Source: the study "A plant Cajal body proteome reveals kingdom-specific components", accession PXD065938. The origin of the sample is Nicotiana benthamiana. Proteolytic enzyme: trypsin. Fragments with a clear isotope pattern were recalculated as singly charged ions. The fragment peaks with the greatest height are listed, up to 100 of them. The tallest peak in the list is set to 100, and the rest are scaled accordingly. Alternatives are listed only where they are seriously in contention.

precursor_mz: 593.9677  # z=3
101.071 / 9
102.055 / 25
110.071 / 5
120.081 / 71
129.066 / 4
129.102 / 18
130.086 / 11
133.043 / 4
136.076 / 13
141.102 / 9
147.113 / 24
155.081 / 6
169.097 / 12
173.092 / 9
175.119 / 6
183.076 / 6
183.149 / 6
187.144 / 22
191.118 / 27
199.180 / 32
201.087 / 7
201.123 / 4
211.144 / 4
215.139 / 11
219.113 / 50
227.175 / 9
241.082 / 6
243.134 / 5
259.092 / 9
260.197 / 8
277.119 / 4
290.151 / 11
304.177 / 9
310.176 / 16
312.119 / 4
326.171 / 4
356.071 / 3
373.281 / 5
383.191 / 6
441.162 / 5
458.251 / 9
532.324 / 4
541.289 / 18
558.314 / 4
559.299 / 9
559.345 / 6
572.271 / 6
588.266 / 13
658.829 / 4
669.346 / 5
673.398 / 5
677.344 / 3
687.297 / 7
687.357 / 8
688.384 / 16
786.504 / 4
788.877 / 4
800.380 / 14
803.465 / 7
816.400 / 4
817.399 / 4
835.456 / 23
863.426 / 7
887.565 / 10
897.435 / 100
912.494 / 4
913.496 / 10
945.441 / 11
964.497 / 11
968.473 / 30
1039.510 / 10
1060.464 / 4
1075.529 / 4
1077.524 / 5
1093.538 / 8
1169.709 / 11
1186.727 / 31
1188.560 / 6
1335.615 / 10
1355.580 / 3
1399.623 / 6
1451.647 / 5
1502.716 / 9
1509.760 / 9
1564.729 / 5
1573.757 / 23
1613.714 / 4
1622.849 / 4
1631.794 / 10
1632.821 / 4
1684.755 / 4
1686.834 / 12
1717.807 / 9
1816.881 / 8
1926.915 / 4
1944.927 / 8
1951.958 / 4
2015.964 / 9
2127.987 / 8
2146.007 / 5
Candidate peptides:
#1 RFPGTQEEFEDALLK (0.99)
Formula: C80H122N20O26 | Monoisotopic mass: 1778.8839 Da | Precursor mass error: -1.5 ppm | Matched intensity: 31% | Backbone bonds with an ion: 11 of 14 | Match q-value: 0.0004 | Order not fixed by the main ion series: R1-F2, P3-G4, D11-A12
Peak annotations:
147.113	y1
260.197	y2
373.281	y3
187.144	y3^2
559.345	y5
688.384	y6
835.456	y7
964.497	y8
1093.538	y9
304.177	b2
458.251	b4
559.299	b5
687.357	b6
816.400	b7
945.441	b8
817.399	b14^2
129.102	y1-18
130.086	y1-17
1075.529	y9-18
541.289	b5-18
669.346	b6-18
101.071	Q immonium
102.055	E immonium
120.081	F immonium